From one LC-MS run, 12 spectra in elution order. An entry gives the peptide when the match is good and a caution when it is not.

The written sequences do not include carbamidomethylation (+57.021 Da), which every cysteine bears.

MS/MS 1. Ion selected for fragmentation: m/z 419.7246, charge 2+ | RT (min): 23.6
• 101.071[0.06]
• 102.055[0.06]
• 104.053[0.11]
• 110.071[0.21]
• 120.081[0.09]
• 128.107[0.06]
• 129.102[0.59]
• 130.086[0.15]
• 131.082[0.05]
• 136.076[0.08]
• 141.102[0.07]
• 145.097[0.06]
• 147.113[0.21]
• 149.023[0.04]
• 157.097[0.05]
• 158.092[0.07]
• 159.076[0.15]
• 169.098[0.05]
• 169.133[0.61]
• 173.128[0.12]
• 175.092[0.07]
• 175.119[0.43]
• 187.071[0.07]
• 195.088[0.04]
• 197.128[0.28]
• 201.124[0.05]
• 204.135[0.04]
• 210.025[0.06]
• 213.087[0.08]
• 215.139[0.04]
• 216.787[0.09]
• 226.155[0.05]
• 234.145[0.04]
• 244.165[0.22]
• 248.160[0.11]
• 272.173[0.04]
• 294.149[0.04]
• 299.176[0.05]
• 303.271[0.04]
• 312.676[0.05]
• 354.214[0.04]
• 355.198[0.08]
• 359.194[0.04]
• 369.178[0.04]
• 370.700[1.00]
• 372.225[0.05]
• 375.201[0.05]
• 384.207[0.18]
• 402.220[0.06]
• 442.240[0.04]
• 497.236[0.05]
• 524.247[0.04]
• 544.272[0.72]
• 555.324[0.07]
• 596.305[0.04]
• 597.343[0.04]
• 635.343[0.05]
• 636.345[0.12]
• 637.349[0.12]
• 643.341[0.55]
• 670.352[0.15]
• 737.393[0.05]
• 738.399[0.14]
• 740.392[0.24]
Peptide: APDITGHK
Reliability: probable, 85%
Theoretical neutral mass: 837.4345 Da
Explained intensity: 20%
Fragment assignments: 110.071 imm H | 129.102 y1-H2O | 130.086 y1-NH3 | 141.102 a2 | 147.113 y1 | 169.098 b2 | 375.201 y7-H2O²⁺ | 384.207 y7²⁺ | 442.240 y4 | 555.324 y5 | 670.352 y6

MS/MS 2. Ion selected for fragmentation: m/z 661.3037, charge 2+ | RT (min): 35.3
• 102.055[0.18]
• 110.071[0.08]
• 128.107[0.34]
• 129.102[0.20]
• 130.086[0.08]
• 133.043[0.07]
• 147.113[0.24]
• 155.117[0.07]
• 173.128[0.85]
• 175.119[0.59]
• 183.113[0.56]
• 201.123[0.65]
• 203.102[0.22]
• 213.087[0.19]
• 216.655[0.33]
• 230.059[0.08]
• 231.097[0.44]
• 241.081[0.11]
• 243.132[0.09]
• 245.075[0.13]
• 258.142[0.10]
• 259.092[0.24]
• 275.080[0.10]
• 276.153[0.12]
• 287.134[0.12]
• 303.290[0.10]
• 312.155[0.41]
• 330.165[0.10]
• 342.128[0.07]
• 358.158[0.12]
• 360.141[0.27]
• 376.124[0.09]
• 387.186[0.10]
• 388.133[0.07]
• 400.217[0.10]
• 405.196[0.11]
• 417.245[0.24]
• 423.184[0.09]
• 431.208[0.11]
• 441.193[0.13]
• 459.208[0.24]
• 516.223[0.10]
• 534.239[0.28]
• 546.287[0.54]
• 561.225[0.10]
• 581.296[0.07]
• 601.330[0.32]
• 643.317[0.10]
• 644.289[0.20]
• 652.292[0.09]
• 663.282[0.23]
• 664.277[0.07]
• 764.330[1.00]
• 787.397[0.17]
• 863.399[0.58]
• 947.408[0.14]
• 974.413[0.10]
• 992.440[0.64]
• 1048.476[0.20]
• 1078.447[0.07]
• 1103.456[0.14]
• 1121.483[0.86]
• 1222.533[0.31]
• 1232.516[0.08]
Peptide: VTEEVTEEEEK
Reliability: confident, 99%
Theoretical neutral mass: 1320.5933 Da
Explained intensity: 66%
Fragment assignments: 102.055 imm E | 129.102 y1-H2O | 130.086 y1-NH3 | 147.113 y1 | 173.128 a2 | 183.113 b2-H2O | 201.123 b2 | 203.102 TE-CO internal | 213.087 TE-H2O internal | 231.097 TE internal | 241.081 EE-H2O internal | 258.142 y2-H2O | 259.092 EE internal | 276.153 y2 | 312.155 b3-H2O | 330.165 b3 | 342.128 TEE-H2O internal | 358.158 EEV internal | 360.141 TEE internal | 387.186 y3-H2O | 388.133 EEE internal | 405.196 y3 | 441.193 b4-H2O | 459.208 b4 | 534.239 y4 | 652.292 parent-H2O²⁺ | 663.282 y5 | 764.330 y6 | 863.399 y7 | 992.440 y8 | 1121.483 y9 | 1222.533 y10

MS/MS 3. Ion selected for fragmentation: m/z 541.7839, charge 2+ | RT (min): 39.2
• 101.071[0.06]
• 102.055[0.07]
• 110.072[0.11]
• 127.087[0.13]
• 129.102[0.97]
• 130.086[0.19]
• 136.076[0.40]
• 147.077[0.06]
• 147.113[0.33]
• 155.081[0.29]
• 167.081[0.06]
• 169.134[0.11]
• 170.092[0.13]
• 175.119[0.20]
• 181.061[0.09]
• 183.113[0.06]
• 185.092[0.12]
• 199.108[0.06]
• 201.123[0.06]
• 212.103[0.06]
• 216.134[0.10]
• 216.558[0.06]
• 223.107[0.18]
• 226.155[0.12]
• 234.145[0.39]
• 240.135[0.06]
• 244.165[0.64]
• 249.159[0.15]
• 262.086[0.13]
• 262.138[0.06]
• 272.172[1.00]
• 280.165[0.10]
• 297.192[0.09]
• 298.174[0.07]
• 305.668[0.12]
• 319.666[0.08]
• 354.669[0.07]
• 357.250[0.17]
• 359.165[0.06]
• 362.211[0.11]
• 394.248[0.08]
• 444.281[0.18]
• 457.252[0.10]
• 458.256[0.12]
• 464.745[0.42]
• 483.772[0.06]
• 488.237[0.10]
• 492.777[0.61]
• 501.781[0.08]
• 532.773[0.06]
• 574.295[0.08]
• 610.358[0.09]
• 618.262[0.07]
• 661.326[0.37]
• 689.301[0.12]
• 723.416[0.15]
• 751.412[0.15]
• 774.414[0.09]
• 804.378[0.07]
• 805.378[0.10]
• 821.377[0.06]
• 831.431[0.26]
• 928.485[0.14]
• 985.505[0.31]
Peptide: PGPGLSQEAAR
Reliability: confident, 99%
Theoretical neutral mass: 1081.5516 Da
Explained intensity: 23%
Fragment assignments: 101.071 imm Q | 102.055 imm E | 127.087 a2 | 155.081 b2 | 175.119 y1 | 212.103 GPG internal | 464.745 y9²⁺ | 532.773 parent-H2O²⁺ | 574.295 y5 | 661.326 y6 | 774.414 y7 | 831.431 y8 | 928.485 y9 | 985.505 y10

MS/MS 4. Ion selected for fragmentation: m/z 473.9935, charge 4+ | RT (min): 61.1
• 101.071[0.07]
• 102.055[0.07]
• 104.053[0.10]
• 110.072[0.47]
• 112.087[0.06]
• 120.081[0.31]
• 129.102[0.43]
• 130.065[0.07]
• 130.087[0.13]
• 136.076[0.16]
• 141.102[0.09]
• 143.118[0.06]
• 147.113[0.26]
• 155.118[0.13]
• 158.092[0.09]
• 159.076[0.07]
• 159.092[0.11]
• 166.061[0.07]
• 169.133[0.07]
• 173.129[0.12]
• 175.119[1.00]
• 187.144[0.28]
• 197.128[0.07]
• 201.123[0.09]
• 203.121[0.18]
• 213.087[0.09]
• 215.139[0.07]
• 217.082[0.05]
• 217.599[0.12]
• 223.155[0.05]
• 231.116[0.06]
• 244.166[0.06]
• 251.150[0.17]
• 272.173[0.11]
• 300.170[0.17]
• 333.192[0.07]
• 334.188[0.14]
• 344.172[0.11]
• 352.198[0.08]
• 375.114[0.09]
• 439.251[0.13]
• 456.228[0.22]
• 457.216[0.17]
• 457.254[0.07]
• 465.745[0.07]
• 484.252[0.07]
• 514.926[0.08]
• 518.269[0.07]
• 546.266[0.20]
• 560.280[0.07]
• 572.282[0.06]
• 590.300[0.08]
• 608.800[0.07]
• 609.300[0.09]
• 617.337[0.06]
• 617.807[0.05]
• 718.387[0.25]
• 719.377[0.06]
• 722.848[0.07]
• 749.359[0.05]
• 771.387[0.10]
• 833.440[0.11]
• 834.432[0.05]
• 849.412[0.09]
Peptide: TLHPD(-18.01)LGTDKDKEQWK
Reliability: possible, 60%
Other contenders: TLHPDLGT(-18.01)DKDKEQWK (unlikely, 10%); TLHPDLGTD(-18.01)KDKEQWK (unlikely, 10%); TLHPDLGTDKD(-18.01)KEQWK (unlikely, 10%)
Localization is not certain.
Fragment assignments under the best match: 101.071 imm Q | 102.055 imm E | 110.072 imm H | 129.102 y1-H2O | 130.087 y1-NH3 | 147.113 y1 | 159.092 imm W | 187.144 a2 | 197.128 b2-H2O | 215.139 b2 | 333.192 y2 | 334.188 b3-H2O | 352.198 b3 | 518.269 a5 | 546.266 b5 | 560.280 y14³⁺ | 572.282 y4-H2O | 590.300 y4 | 608.800 y10-H2O²⁺ | 609.300 y10-NH3²⁺ | 617.807 y10²⁺ | 718.387 y5 | 771.387 y13²⁺

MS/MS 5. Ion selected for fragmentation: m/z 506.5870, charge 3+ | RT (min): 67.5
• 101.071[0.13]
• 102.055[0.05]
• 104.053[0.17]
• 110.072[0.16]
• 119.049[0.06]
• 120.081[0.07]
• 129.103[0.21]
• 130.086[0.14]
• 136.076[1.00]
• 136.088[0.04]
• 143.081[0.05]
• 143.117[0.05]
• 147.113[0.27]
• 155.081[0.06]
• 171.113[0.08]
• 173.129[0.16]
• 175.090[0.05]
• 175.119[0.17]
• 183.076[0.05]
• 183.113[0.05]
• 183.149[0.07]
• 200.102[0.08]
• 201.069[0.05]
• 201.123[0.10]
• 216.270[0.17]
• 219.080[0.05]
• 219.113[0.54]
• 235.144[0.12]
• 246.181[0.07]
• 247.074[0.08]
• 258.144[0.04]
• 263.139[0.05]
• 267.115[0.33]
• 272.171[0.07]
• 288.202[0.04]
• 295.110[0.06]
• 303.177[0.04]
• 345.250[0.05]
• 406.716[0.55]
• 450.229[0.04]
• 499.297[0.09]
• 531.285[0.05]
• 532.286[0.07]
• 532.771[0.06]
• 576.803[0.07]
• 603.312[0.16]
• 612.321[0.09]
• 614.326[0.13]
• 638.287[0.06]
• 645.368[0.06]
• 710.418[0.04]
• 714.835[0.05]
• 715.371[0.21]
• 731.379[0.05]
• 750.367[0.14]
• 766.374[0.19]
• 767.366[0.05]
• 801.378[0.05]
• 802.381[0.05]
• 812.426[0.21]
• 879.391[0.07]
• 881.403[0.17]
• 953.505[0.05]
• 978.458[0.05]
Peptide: YMAAQENHIDVVK
Reliability: confident, 99%
Theoretical neutral mass: 1516.7344 Da
Explained intensity: 43%
Fragment assignments: 101.071 imm Q | 102.055 imm E | 104.053 imm M | 110.072 imm H | 129.103 y1-H2O | 130.086 y1-NH3 | 136.076 imm Y | 147.113 y1 | 173.129 y3²⁺ | 246.181 y2 | 267.115 a2 | 295.110 b2 | 345.250 y3 | 532.286 y9-H2O²⁺ | 532.771 y9-NH3²⁺ | 576.803 y10²⁺ | 603.312 y11-H2O²⁺ | 612.321 y11²⁺ | 710.418 y6 | 953.505 y8

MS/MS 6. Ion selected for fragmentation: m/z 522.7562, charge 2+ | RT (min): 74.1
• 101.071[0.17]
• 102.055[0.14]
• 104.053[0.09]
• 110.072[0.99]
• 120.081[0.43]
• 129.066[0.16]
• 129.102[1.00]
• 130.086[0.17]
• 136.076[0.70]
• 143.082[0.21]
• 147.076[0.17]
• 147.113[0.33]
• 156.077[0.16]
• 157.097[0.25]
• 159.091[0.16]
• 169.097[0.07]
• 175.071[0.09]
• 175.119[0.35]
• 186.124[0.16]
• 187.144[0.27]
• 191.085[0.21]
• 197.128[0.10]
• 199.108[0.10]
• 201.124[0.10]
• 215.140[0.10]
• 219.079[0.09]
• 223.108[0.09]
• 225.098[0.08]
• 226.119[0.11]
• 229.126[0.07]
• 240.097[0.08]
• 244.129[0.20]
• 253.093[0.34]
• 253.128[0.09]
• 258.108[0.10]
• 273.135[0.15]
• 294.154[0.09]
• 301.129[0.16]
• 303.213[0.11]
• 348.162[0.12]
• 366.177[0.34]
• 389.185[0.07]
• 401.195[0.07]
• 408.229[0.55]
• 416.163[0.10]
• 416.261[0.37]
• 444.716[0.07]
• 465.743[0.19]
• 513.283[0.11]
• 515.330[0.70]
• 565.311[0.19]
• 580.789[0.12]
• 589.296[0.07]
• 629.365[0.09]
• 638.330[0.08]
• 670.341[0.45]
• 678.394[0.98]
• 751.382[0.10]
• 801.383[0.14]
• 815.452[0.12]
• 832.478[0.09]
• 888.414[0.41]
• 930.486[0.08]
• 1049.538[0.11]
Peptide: GVSMFNRPH
Reliability: confident, 98%
Theoretical neutral mass: 1043.4971 Da
Explained intensity: 31%
Fragment assignments: 104.053 imm M | 110.072 imm H | 120.081 imm F | 129.102 a2 | 156.077 y1 | 157.097 b2 | 226.119 b3-H2O | 244.129 b3 | 253.128 y2 | 401.195 y6²⁺ | 670.341 y5 | 801.383 y6 | 888.414 y7

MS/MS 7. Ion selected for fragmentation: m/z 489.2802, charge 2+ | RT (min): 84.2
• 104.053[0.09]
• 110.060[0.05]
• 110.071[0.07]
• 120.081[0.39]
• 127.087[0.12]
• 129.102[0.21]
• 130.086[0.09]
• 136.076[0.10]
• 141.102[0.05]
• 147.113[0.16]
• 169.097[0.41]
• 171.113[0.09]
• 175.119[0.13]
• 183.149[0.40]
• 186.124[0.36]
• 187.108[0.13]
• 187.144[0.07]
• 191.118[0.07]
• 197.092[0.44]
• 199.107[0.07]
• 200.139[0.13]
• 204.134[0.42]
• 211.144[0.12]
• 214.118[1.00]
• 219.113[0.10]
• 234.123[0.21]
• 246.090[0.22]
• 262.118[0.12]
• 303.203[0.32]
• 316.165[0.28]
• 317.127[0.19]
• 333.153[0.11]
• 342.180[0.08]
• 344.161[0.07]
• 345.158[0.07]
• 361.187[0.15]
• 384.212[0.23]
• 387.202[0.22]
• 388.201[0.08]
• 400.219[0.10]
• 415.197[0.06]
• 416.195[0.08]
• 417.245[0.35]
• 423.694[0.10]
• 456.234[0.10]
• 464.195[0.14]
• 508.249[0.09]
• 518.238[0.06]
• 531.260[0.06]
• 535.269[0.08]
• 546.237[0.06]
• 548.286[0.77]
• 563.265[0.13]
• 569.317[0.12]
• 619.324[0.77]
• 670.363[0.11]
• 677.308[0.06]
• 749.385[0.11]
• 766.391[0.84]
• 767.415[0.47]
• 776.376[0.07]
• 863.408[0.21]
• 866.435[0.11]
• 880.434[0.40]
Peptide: PLPTISGHR
Reliability: probable, 85%
Theoretical neutral mass: 976.5454 Da
Explained intensity: 13%
Fragment assignments: 110.071 imm H | 175.119 y1 | 183.149 a2 | 211.144 b2 | 384.212 y7²⁺ | 456.234 y4 | 569.317 y5 | 670.363 y6 | 767.415 y7

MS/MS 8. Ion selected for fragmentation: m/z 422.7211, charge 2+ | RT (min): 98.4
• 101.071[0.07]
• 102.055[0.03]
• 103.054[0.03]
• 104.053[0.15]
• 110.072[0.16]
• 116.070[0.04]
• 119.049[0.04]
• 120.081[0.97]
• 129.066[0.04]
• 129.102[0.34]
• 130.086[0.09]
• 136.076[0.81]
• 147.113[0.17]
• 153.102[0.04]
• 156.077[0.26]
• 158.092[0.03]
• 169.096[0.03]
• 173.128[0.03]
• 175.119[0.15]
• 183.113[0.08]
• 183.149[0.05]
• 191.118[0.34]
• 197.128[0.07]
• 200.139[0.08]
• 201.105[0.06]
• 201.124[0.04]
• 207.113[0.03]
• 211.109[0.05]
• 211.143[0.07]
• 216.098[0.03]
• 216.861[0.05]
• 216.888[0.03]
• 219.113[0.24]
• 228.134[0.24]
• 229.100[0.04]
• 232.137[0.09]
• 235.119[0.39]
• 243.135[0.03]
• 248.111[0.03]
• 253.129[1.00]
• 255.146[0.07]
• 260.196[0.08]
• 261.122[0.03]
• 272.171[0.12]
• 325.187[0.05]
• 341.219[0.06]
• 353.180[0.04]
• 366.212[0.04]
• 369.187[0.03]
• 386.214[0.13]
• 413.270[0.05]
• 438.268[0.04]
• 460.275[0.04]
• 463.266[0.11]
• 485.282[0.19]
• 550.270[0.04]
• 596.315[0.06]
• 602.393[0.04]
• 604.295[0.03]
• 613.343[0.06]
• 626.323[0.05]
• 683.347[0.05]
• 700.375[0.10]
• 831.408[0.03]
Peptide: FAYPIPH
Reliability: confident, 98%
Theoretical neutral mass: 843.4279 Da
Explained intensity: 58%
Fragment assignments: 110.072 imm H | 120.081 imm F | 136.076 imm Y | 156.077 y1 | 183.149 PI-CO internal | 191.118 a2 | 201.105 b2-H2O | 211.143 PI internal | 219.113 b2 | 232.137 y4²⁺ | 235.119 y2-H2O | 253.129 y2 | 261.122 YP internal | 366.212 y3 | 463.266 y4 | 626.323 y5

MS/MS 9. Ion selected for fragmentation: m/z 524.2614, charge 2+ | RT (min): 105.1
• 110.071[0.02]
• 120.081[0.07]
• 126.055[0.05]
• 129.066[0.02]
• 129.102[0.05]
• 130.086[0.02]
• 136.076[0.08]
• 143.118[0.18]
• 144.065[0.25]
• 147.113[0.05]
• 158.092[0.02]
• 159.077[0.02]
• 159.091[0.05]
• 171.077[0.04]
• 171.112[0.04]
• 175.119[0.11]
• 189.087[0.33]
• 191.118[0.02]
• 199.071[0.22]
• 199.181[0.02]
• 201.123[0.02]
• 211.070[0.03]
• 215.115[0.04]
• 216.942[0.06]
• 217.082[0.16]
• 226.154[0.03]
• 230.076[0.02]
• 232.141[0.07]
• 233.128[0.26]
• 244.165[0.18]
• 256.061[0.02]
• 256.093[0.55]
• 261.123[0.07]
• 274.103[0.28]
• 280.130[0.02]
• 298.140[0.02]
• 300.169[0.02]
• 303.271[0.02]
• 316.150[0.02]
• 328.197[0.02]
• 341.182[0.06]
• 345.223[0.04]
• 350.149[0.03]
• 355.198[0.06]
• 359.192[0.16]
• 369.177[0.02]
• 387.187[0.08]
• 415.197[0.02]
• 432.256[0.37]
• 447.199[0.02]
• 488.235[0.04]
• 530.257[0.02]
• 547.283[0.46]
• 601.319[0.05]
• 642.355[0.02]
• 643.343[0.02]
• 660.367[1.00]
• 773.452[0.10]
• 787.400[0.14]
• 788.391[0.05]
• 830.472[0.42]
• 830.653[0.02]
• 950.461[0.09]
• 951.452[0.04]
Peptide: PYWLDEPK
Reliability: probable, 90%
Theoretical neutral mass: 1046.5073 Da
Explained intensity: 17%
Fragment assignments: 129.102 y1-H2O | 130.086 y1-NH3 | 136.076 imm Y | 147.113 y1 | 159.091 imm W | 226.154 y2-H2O | 233.128 a2 | 244.165 y2 | 261.123 b2 | 355.198 y3-H2O | 447.199 b3 | 488.235 y4 | 601.319 y5 | 787.400 y6 | 950.461 y7

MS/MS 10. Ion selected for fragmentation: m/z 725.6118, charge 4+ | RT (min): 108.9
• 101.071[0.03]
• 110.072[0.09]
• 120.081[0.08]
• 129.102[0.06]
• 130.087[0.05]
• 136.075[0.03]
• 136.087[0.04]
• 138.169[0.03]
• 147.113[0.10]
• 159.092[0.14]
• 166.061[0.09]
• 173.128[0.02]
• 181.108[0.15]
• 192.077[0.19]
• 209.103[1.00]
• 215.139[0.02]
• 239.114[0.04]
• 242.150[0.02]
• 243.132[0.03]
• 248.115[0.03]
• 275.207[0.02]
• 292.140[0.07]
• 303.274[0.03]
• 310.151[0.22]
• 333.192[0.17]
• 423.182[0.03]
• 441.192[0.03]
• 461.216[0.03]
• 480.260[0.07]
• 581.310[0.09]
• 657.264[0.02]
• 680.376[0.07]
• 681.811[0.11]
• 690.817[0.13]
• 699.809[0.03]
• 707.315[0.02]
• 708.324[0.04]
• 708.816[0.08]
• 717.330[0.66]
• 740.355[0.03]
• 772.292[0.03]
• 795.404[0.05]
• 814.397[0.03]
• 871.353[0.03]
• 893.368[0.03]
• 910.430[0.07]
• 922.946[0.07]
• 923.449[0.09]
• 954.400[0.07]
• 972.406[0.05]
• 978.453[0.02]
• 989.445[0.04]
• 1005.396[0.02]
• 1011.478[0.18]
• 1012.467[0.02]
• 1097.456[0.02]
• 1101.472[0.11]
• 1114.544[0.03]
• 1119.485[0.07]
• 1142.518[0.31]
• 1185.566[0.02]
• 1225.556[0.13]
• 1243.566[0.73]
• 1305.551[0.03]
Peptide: TQDGVALEIQPLNSQEGIDN(+0.98)EEKDKK
Reliability: unlikely, 20%
Other contenders: TQDGVALEIQPLN(+0.98)SQEGIDNEEKDKK (unlikely, 5%)
Localization is not certain.
Fragment assignments under the best match: 101.071 imm Q | 129.102 y1-H2O | 130.087 y1-NH3 | 147.113 y1 | 275.207 y2 | 708.324 y12-H2O²⁺ | 708.816 y12-NH3²⁺ | 717.330 y12²⁺ | 814.397 b8 | 922.946 y16²⁺ | 923.449 y16²⁺ M+1 | 978.453 y17-NH3²⁺ | 989.445 y8-NH3

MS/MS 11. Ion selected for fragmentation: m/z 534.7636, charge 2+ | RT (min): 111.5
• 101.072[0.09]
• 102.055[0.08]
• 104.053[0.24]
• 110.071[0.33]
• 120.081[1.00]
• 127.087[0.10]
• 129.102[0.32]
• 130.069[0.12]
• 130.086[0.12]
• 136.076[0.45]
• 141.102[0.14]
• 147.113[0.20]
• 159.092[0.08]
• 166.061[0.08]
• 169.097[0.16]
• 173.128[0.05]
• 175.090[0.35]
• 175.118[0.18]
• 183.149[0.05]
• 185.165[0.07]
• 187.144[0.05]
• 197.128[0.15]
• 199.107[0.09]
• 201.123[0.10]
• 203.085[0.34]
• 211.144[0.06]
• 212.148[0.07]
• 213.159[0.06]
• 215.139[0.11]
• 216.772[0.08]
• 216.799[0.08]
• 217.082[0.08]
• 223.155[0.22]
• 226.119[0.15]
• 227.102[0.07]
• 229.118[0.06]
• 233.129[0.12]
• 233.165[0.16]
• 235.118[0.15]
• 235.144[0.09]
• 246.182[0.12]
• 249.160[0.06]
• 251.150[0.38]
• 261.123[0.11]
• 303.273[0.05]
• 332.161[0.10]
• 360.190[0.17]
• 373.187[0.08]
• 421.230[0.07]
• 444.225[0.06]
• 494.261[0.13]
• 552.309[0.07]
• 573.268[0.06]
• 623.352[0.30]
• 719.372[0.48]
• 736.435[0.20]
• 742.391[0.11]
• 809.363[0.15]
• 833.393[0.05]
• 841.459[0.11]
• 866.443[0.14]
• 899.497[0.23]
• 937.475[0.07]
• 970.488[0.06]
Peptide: MAFPQFAEK
Reliability: confident, 99%
Theoretical neutral mass: 1067.5110 Da
Explained intensity: 40%
Fragment assignments: 101.072 imm Q | 102.055 imm E | 104.053 imm M | 120.081 imm F | 129.102 y1-H2O | 130.086 y1-NH3 | 147.113 y1 | 175.090 a2 | 203.085 b2 | 360.190 y6²⁺ | 373.187 FPQ internal | 444.225 AFPQ internal | 494.261 y4 | 573.268 PQFAE internal | 719.372 y6 | 866.443 y7 | 937.475 y8

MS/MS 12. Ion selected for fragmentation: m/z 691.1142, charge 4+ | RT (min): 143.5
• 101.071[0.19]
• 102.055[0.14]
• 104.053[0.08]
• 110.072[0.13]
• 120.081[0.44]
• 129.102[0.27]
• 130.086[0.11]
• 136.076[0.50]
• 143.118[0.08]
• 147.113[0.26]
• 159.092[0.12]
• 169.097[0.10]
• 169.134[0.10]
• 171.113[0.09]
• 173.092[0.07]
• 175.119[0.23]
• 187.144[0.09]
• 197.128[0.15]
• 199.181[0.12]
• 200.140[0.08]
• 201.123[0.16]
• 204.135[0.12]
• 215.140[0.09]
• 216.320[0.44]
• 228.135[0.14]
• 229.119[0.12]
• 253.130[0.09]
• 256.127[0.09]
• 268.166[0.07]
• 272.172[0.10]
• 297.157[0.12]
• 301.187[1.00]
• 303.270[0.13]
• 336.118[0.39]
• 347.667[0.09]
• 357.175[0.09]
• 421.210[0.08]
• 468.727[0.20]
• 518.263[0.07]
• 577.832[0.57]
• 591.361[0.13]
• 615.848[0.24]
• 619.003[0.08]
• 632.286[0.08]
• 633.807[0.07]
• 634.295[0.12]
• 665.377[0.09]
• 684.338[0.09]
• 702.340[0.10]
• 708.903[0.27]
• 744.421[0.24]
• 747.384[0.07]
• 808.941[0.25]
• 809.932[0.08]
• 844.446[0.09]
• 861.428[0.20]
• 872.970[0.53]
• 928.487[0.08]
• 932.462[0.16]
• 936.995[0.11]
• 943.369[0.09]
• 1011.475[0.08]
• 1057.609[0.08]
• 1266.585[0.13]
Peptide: VSTRTSSPAQ(+0.98)GAEASVSALRPDLGFVR via the M+1 peak
Reliability: likely, 70%
Other contenders: VSTRTSSPAQGAEASVSALRPDLGFVR via the M+2 peak (unlikely, 20%)
A deamidated peptide is hard to tell from a heavier isotope of the unmodified one.
Fragment assignments under the best match: 102.055 imm E | 120.081 imm F | 169.097 b2-H2O | 175.119 y1 | 256.127 SPA internal | 591.361 y5 | 615.848 y11²⁺ | 702.340 b7-NH3 | 708.903 y13²⁺ | 744.421 y14²⁺ | 808.941 y15²⁺ | 872.970 y17²⁺ | 928.487 y18-H2O²⁺

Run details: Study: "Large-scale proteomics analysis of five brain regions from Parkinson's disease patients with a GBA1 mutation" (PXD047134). In terms of species, the sample is from Homo sapiens. Tissue lysed in 5% SDS, S-Trap digestion with trypsin, nanoUPLC C18 (T3 HSS) 150 min gradient, Q Exactive HFX, data-dependent acquisition Top20. Experimental condition: material: brain tissue; clinical group: idiopathic Parkinson's disease. The protease used was trypsin. Precursors were fragmented using HCD.